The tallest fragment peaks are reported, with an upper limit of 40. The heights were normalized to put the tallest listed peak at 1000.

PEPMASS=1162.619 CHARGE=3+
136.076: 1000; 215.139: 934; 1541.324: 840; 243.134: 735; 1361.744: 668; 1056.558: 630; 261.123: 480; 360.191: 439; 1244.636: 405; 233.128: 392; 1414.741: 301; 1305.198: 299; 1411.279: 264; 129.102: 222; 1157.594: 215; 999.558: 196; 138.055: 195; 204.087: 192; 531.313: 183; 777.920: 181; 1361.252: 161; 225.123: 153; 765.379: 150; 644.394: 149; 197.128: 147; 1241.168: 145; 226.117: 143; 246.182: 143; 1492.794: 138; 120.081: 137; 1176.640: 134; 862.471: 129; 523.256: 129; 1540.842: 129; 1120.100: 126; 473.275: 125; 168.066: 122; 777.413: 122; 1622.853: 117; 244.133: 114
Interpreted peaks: 246.182: y2 +KV, 531.313: y5 +GLD, 644.394: y6 +L, 1056.558: y9 +PEE[+57.0215], 1157.594: y10 +T, 1244.636: y11 +S, 1414.741: y13 +GI, 1361.252: y24 2+, 1540.842: y27 2+ +PYV, 243.134: b2 +EI, 765.379: b6, 225.123: b2-H2O, 215.139: a2, 233.128: int YP-CO, 261.123: int YP, 360.191: int PYV, 473.275: int PYVI, 523.256: int YPYV, 136.076: imm Y
Top candidate: EIYPYVIQELRPTLNELGISTPEE[+57.0215]LGLDKV
Reliability: 20%
Other candidates: EIYPYVIQELRPTLNELGISTPE[+57.0215]ELGLDKV (20%)

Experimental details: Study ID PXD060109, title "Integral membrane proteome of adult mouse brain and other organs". organism=Mus musculus. Conditions of this sample: genotype: wild type; material: bladder; extract: integral membrane fraction (carbonate-extracted); time: adult. The proteins were cleaved with trypsin.